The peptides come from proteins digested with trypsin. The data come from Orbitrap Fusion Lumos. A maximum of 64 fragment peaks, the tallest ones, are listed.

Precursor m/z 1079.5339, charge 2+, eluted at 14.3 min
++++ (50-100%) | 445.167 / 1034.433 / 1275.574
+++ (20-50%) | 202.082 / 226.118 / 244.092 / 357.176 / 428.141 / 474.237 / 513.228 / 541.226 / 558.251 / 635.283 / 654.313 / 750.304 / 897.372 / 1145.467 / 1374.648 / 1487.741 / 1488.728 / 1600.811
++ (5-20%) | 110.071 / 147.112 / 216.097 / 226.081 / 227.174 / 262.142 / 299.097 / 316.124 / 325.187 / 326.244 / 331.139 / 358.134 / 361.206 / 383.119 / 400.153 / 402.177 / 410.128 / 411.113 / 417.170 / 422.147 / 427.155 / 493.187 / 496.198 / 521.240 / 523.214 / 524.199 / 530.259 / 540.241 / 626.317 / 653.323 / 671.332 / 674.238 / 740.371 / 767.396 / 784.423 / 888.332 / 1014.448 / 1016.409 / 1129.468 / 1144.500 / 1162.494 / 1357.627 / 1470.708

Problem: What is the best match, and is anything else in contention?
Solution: SNNEIILVLQHFDNC[+57.0215]VDK
Est. probability: 0.99

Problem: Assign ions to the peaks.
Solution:
mz,ion
147.11,y1
262.14,y2
361.21,y3
521.24,y4
635.28,y5
750.30,y6
897.37,y7
1034.43,y8
1162.49,y9
1275.57,y10
1374.65,y11
1487.74,y12
1600.81,y13
202.08,b2
316.12,b3
445.17,b4
558.25,b5
671.33,b6
784.42,b7
1016.41,y8-H2O
1144.50,y9-H2O
1145.47,y9-NH3
1357.63,y11-NH3
1470.71,y12-NH3
299.10,b3-NH3
427.16,b4-H2O
428.14,b4-NH3
540.24,b5-H2O
541.23,b5-NH3
653.32,b6-H2O
654.31,b6-NH3
767.40,b7-NH3
417.17,a4
530.26,a5
216.10,int NE-CO
226.08,int NE-H2O
227.17,int II
244.09,int NE
326.24,int ILV
357.18,int NEI
358.13,int NNE
110.07,immonium H

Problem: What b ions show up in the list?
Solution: b2, b3, b4, b5, b6 and b7.

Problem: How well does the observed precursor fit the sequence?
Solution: m/z (calc) = 1079.5335; error = +0.4 ppm.

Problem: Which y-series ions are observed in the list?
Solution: y1, y2, y3, y4, y5, y6, y7, y8, y9, y10, y11, y12 and y13.

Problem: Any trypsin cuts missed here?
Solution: None.